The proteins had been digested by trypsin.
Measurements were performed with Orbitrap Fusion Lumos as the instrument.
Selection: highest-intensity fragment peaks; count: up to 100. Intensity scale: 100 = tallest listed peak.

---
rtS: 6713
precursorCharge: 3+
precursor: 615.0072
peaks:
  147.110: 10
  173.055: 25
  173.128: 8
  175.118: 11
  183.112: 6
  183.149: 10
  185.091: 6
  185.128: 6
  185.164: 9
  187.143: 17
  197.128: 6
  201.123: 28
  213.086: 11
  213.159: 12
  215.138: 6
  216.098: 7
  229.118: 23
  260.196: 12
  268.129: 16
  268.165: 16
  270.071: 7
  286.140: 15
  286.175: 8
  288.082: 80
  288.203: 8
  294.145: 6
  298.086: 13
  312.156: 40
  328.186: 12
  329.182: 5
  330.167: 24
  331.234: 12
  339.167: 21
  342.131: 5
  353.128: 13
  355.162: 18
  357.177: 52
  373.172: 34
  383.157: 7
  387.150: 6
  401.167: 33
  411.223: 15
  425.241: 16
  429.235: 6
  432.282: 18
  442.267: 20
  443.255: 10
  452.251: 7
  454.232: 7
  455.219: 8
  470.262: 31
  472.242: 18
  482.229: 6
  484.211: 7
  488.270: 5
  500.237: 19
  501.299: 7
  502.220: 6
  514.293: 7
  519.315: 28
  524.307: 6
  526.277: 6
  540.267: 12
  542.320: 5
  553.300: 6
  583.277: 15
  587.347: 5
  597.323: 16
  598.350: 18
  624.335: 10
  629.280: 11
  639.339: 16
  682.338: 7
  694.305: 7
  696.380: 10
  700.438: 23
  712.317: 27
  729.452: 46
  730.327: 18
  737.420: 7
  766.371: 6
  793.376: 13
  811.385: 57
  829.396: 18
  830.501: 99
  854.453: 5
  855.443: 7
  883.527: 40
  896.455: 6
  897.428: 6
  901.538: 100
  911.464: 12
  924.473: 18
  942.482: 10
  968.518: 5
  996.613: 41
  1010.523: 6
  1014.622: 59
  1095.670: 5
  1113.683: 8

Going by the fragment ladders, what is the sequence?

Converting the precursor at m/z 615.0072 (3+) to neutral mass gives 1842.000 Da.

From a start of water plus a proton (19.018), the y ions read from the C-terminal end:
y2 260.196: +241.178 = perhaps K + L/I (order unknown)
y3 331.234: +71.038 = A
y4 432.282: +101.048 = T
y5 519.315: +87.033 = S
y7 729.452: +210.137 = perhaps L/I + P (order unknown)
y8 830.501: +101.049 = T
y9 901.538: +71.037 = A
y10 1014.622: +113.084 = L/I
y11 1113.683: +99.061 = V
Step from the final y ion to the whole peptide (MH+): 729.32 = an unresolved gap

Reading from the N-terminal end, the b series starts at a proton (1.007):
b2 173.055: +172.048 = perhaps D + G (order unknown)
b3 288.082: +115.027 = D
b4 401.167: +113.085 = L/I
b5 500.237: +99.070 = V
b6 629.280: +129.043 = E
b7 730.327: +101.047 = T
b8 829.396: +99.069 = V
b9 942.482: +113.086 = L/I

So far the sequence reads <172.048>DLVETVLAT<210.137>STA<241.178>, with masses in place of the unread parts. L = Leu or Ile.

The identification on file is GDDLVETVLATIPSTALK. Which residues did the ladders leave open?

GD accounts for the 172.048 gap (calc. 172.048).
IP accounts for the 210.137 gap (calc. 210.137).
LK accounts for the 241.178 gap (calc. 241.179).
Peptide mass: 1841.999 Da (calculated).

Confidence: 0.99
Ions assigned: y9 901.538, y8 830.501, b3 288.082, y10 1014.622, b8-18 811.385, int(PSTA) 357.177, y7 729.452, y10-18 996.613, int(VET-18) 312.156, y9-18 883.527, a4 373.172, b4 401.167, int(PSTAL) 470.262, int(TV) 201.123, y5 519.315, b7-18 712.317, b2 173.055, int(VET) 330.167, int(DL) 229.118, y9-18^2 442.267, b5 500.237, y4 432.282, b8 829.396, b7 730.327, b9-18 924.473, a5 472.242, int(TI-28) 187.143, int(LAT-18) 268.165, int(PST-18) 268.129, int(PST) 286.140, y2 260.196, y3 331.234, int(DLV) 328.186, int(LV) 213.159, b6 629.280, b9 942.482, int(LV-28) 185.164, int(LAT) 286.175, int(TV-28) 173.128, y11 1113.683, b3-18 270.071, b4-18 383.157, y5-18 501.299, int(LA) 185.128, int(TI-18) 197.128, b5-18 482.229, int(PS) 185.091, int(VETV) 429.235, int(TV-18) 183.112, int(TI) 215.138, y11-18 1095.670